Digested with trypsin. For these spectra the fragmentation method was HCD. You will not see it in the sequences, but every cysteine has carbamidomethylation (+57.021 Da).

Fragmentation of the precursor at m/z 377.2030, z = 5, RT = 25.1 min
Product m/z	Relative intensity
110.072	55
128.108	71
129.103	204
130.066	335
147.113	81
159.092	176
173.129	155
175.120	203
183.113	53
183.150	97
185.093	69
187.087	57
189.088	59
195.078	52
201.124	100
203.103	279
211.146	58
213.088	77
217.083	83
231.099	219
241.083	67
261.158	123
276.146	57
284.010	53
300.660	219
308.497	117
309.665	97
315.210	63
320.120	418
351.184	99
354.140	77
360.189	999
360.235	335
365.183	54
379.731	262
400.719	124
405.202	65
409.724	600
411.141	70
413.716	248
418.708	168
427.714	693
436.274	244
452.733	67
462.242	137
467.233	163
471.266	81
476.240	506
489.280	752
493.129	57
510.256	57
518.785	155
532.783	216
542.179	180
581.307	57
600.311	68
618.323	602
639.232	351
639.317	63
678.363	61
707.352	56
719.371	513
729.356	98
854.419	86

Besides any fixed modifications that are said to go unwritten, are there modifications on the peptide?
Nope.

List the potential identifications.
  SEHKVWSPLVTEEGKR (high, 99%)

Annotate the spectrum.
[(175.12, "y1"), (360.24, "y3"), (489.28, "y4"), (618.32, "y5"), (309.67, "y5^2"), (719.37, "y6"), (360.19, "y6^2"), (409.72, "y7^2"), (217.08, "b2"), (354.14, "b3"), (581.31, "b5"), (854.42, "b7"), (427.71, "b7^2"), (476.24, "b8^2"), (532.78, "b9^2"), (471.27, "y4-18"), (600.31, "y5-18"), (300.66, "y5-18^2"), (351.18, "y6-18^2"), (400.72, "y7-18^2"), (418.71, "b7-18^2"), (467.23, "b8-18^2"), (189.09, "a2"), (173.13, "VT-28 internal"), (183.11, "VT-18 internal"), (183.15, "PL-28 internal"), (185.09, "SP internal"), (201.12, "VT internal"), (203.10, "TE-28 internal"), (211.15, "PL internal"), (213.09, "TE-18 internal"), (231.10, "TE internal"), (110.07, "imm(H)"), (159.09, "imm(W)")]

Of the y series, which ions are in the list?
y1, y3, y4, y5, y6 and y7.